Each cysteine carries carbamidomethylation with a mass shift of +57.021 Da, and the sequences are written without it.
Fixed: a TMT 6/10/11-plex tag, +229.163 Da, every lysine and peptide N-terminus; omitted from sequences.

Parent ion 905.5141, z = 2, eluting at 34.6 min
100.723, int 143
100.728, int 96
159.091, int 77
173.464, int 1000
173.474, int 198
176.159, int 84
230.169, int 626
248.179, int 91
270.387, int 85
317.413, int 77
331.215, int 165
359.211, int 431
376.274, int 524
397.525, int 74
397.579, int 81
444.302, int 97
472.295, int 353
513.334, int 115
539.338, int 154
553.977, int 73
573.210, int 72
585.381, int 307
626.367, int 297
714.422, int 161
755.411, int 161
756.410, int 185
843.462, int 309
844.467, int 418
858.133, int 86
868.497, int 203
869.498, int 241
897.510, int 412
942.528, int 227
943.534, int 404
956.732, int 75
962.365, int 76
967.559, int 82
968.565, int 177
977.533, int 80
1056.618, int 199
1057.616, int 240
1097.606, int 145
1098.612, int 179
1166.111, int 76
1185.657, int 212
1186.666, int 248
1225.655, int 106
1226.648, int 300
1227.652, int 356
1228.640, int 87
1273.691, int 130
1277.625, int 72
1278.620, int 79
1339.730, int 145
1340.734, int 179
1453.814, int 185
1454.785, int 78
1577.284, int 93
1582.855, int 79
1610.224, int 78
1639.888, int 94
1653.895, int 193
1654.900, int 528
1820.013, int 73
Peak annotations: {"y1": 376.274, "y2": 539.338, "y3": 626.367, "y4": 755.411, "y5": 868.497, "y6": 967.559, "y8": 1225.655, "b1": 359.211, "b2": 472.295, "b3": 585.381, "b4": 714.422, "b5": 843.462, "b6": 942.528, "a1": 331.215, "a2": 444.302, "whole tag": 230.169}
Best hit: ELIEEVIESYK 0.99
Molecular formula: C77[13C]8H138N14[15N]2O26; Monoisotopic mass: 1809.0177 Da; Intensity explained: 33%; Protein match: NAD-dependent epimerase/dehydratase domain-containing protein (CTHT_0053440, G0SDY4); Organism: Chaetomium thermophilum; Precursor neutral mass: 1809.014 Da

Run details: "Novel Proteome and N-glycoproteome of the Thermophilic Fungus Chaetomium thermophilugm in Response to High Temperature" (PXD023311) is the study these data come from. Sample source (organism): Thermochaetoides thermophila. Experimental condition: strain: CGMCC 3.17990; material: mycelium; medium: CCM medium; time: 3 days growth; temperature: 30, 50 and 55 °C mixed in one TMT set; fraction: 11. The digest was prepared with trypsin. Data were collected with HCD fragmentation on Q Exactive Plus.